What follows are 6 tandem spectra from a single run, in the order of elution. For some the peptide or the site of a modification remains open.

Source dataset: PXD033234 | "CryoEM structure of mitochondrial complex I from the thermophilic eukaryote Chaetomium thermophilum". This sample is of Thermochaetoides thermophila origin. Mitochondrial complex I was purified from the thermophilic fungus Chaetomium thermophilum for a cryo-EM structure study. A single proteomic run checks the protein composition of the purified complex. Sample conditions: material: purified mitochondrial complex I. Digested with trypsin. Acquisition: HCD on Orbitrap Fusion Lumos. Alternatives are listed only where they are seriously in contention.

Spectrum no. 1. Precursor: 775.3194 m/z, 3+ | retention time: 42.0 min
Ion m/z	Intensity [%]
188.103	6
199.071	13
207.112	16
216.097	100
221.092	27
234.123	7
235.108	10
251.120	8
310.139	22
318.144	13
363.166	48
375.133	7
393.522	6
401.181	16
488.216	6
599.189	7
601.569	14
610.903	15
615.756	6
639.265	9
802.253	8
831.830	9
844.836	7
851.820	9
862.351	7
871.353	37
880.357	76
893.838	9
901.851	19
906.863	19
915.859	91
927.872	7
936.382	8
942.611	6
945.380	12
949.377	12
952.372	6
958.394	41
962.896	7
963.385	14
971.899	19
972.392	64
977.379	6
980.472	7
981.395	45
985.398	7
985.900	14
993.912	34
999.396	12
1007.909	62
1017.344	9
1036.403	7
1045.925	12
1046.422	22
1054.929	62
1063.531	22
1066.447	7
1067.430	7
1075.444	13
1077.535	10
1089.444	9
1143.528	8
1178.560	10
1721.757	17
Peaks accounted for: 310.139 is y3 +YGA | 1063.531 is y10 | 1178.560 is y11 +D | 831.830 is y15++ | 880.357 is y16++ +P | 981.395 is y18++ +MA | 1054.929 is y19++ +F | 216.097 is b2 +TN | 363.166 is b3 +F | 1017.344 is b9 | 851.820 is b15++ | 972.392 is b17++ +QI | 1007.909 is b18++ +A | 1089.444 is b19++ +Y | 871.353 is y16-H2O++ | 906.863 is y17-H2O++ | 1045.925 is y19-H2O++ | 1046.422 is y19-NH3++ | 199.071 is b2-NH3 | 963.385 is b17-H2O++ | 999.396 is b18-NH3++ | 188.103 is a2 | 207.112 is int. AY-CO | 221.092 is int. YG | 235.108 is int. AY
Sequence: TNFMAPGMEEDRPMGQIAYGA with a calcium ion in place of two protons (+37.947 Da) (unlocalised)
ID confidence: highly likely
Also possible: none found
Protein match: NADH-ubiquinone oxidoreductase 78 kDa subunit, mitochondrial (CTHT_0005960, G0RYA1)

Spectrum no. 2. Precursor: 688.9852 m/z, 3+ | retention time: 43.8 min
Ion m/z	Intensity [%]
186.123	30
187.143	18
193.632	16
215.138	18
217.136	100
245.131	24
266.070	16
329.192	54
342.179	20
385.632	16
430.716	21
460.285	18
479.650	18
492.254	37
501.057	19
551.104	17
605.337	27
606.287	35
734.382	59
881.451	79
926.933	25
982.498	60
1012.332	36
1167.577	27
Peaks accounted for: 329.192 is y3 +GPR | 492.254 is y4 +Y | 605.337 is y5 +L | 734.382 is y6 +E | 881.451 is y7 +F | 982.498 is y8 +T | 1167.577 is y10 +GQ | 245.131 is b2 +ML | 217.136 is a2
Sequence: MLYDDSTAGQTFELYGPR via the M+1 peak
ID confidence: highly likely
Also possible: none found
Modifications: none | Elemental formula: C91H134N22O31S | Monoisotopic mass: 2062.9306 Da | Protein match: NADH dehydrogenase (Ubiquinone)-like protein (CTHT_0048740, G0SB35)

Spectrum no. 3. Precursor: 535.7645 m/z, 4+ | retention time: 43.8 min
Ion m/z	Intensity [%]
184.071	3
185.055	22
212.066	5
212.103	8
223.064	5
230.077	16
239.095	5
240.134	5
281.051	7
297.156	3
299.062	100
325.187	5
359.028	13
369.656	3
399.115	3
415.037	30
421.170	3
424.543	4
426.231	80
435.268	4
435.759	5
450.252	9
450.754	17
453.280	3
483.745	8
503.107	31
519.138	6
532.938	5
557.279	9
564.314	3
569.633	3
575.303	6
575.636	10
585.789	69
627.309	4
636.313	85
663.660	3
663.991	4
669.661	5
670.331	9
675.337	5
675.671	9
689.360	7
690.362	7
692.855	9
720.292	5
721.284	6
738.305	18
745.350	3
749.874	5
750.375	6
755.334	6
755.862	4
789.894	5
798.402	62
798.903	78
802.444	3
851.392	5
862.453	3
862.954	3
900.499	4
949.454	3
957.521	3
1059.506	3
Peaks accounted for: 435.268 is y3 +FLR | 564.314 is y4 +E | 426.231 is y6++ +MR | 483.745 is y7++ +D | 557.279 is y8++ +F | 585.789 is y9++ +G | 636.313 is y10++ +T | 424.543 is y10+++ | 692.855 is y11++ +I | 749.874 is y12++ +N | 798.402 is y13++ +P | 862.453 is y14++ +K | 575.303 is y14+++ | 675.671 is y17+++ +N[Deamidated]GE | 230.077 is b2 +NN[Deamidated] | 755.334 is b7 | 949.454 is y7-NH3 | 627.309 is y10-H2O++ | 789.894 is y13-NH3++ | 212.066 is b2-H2O | 399.115 is b4-NH3 | 738.305 is b7-NH3 | 369.656 is b7-NH3++ | 851.392 is b8-NH3 | 212.103 is int. PN | 325.187 is int. PNI | 421.170 is int. TGFD | 453.280 is int. KPNI | 575.636 is y14+++ iso1 | 750.375 is y12++ iso1 | 798.903 is y13++ iso1 | 862.954 is y14++ iso1
Sequence: NN[Deamidated]GEKPNITGFDMREFLR via the M+1 peak
ID confidence: more likely than not
Also possible: N[Deamidated]NGEKPNITGFDMREFLR via the M+1 peak [less likely]
Protein match: Uncharacterized protein (CTHT_0025810, G0S681)

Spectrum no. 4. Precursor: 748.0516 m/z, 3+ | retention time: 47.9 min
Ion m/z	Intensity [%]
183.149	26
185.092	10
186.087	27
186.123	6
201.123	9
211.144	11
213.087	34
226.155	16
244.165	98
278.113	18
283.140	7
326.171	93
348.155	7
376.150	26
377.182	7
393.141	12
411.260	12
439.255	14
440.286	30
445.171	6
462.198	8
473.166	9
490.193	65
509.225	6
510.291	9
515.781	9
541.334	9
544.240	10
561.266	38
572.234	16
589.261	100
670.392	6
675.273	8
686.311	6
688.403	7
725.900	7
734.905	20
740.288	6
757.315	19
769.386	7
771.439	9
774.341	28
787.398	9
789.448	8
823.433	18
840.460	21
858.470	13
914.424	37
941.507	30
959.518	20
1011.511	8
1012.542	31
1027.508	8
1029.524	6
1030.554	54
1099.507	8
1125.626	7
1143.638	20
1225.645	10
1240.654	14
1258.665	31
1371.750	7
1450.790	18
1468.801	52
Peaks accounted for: 244.165 is y2 +PK | 440.286 is y4 +PV | 541.334 is y5 +T | 688.403 is y6 +F | 789.448 is y7 +T | 858.470 is y8 +S[Dehydrated] | 959.518 is y9 +T | 1030.554 is y10 +A | 515.781 is y10++ | 1143.638 is y11 +I | 1258.665 is y12 +D | 1371.750 is y13 +I | 1468.801 is y14 +P | 734.905 is y14++ | 186.087 is b2 +NA | 283.140 is b3 +P | 675.273 is b6 +DYN | 774.341 is b7 +V | 1099.507 is b10 +PID | 226.155 is y2-H2O | 670.392 is y6-H2O | 771.439 is y7-H2O | 840.460 is y8-H2O | 941.507 is y9-H2O | 1012.542 is y10-H2O | 1125.626 is y11-H2O | 1240.654 is y12-H2O | 1450.790 is y14-H2O | 725.900 is y14-H2O++ | 757.315 is b7-NH3 | 183.149 is int. PI-CO | 185.092 is int. PD-CO | 211.144 is int. PI | 213.087 is int. PD | 278.113 is int. YN | 326.171 is int. PID | 376.150 is int. PDY | 377.182 is int. YNV | 393.141 is int. DYN | 439.255 is int. PIDI | 490.193 is int. PDYN | 510.291 is int. PIDIA | 589.261 is int. PDYNV | 686.311 is int. PDYNVP
Sequence: NAPDYNVPIDIATS[Dehydrated]TFTPVPK
ID confidence: about even
Also possible: NAPDYNVPIDIATST[Dehydrated]FTPVPK [less likely]
The site of the modification is ambiguous.
Protein match: NADH dehydrogenase [ubiquinone] iron-sulfur protein 4, mitochondrial (CTHT_0039340, G0S3Y7)

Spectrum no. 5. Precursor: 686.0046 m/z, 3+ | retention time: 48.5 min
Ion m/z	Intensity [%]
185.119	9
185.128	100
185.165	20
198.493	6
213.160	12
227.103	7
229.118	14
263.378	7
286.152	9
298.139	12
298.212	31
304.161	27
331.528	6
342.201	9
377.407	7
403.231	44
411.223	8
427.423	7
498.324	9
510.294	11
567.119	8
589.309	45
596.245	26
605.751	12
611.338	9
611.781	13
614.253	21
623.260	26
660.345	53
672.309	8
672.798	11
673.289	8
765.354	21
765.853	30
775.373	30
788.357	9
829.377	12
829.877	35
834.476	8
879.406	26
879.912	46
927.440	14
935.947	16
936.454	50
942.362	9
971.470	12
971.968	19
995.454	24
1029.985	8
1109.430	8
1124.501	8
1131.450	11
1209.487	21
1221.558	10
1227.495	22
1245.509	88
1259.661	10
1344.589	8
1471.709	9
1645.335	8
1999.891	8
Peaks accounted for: 304.161 is y2 +ER | 403.231 is y3 +V | 589.309 is y4 +W | 660.345 is y5 +A | 775.373 is y6 +D | 995.454 is y8 +GY | 1245.509 is y10 +PE[Cation:Al] | 623.260 is y10++ | 1344.589 is y11 +V | 672.798 is y11++ | 765.853 is y13++ +SV | 879.912 is y15++ +VE | 936.454 is y16++ +L | 971.968 is y17++ +A | 185.128 is b2 +LA | 298.212 is b3 +L | 286.152 is y2-H2O | 1131.450 is y9-NH3 | 1227.495 is y10-H2O | 614.253 is y10-H2O++ | 927.440 is y16-H2O++ | 185.165 is int. LV-CO | 213.160 is int. LV | 229.118 is int. VE | 342.201 is int. LVE
Sequence: LALVESVVPEGYDAWVER plus an aluminium ion in place of three protons (+23.958 Da), site not determined
ID confidence: highly likely
Also possible: none found
Protein match: NADH-ubiquinone oxidoreductase-like protein (CTHT_0029890, G0S8H4)

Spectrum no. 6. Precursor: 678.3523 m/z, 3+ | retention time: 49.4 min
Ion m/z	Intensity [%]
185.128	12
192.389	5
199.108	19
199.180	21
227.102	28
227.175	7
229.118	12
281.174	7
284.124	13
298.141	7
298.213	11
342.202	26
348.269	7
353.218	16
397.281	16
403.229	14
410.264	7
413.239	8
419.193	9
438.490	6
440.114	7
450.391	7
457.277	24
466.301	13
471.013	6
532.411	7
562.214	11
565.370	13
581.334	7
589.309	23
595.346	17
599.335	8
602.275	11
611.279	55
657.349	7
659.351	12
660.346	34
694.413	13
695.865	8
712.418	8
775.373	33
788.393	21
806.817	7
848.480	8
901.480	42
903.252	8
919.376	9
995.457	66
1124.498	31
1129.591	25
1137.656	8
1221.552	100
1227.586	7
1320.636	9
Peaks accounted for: 403.229 is y3 +VER | 589.309 is y4 +W | 660.346 is y5 +A | 775.373 is y6 +D | 995.457 is y8 +GY | 1124.498 is y9 +E | 1221.552 is y10 +P | 611.279 is y10++ | 185.128 is b2 +LA | 298.213 is b3 +L | 397.281 is b4 +V | 712.418 is b7 +ESV | 602.275 is y10-H2O++ | 595.346 is b6-H2O | 694.413 is b7-H2O | 199.108 is int. PE-CO | 227.102 is int. PE | 229.118 is int. VE | 284.124 is int. PEG | 342.202 is int. LVE | 413.239 is int. ALVE | 562.214 is int. PEGYD
Sequence: LALVESVVPEGYDAWVER via the M+1 peak
ID confidence: almost certain
Also possible: none found
Modifications: none | Elemental formula: C93H142N22O29 | Monoisotopic mass: 2031.0313 Da | Protein match: NADH-ubiquinone oxidoreductase-like protein (CTHT_0029890, G0S8H4)